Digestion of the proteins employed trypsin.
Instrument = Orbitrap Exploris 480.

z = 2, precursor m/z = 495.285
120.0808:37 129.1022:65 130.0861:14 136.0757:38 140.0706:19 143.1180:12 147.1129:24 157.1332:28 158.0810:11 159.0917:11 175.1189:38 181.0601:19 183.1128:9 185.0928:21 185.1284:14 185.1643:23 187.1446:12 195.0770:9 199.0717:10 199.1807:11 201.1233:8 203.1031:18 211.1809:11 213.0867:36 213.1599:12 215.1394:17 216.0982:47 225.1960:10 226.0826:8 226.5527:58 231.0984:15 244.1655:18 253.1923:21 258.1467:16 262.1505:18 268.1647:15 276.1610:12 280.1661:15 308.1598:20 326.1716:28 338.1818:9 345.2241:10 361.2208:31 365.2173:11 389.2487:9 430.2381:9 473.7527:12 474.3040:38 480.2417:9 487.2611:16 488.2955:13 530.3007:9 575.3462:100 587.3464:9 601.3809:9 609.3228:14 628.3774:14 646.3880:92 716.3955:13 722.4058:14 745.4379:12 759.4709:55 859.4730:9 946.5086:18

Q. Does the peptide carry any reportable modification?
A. No, there is none to report.

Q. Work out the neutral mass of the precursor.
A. Subtract 1.00728 from the m/z and multiply the result by 2: 988.555 Da.

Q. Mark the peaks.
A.
175.1189 → y(1)
262.1505 → y(2)
361.2208 → y(3)
474.3040 → y(4)
575.3462 → y(5)
646.3880 → y(6)
759.4709 → y(7)
231.0984 → b(2)
628.3774 → y(6)-H2O
213.0867 → b(2)-H2O
326.1716 → b(3)-H2O
203.1031 → a(2)

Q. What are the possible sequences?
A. {"ETLATLVSR": 0.99}

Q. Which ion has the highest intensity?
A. m/z 575.3462 is labelled y(5), which refers to the last 5 residues (TLVSR), charge 1+.

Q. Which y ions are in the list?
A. y1, y2, y3, y4, y5, y6 and y7.

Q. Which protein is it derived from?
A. S-layer protein (Ferpe_1923, H9UEM9), residues 255 to 263.

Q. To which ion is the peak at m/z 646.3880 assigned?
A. The ion at m/z 646.3880 is y(6), corresponding to the last 6 residues (ATLVSR), charge 1+.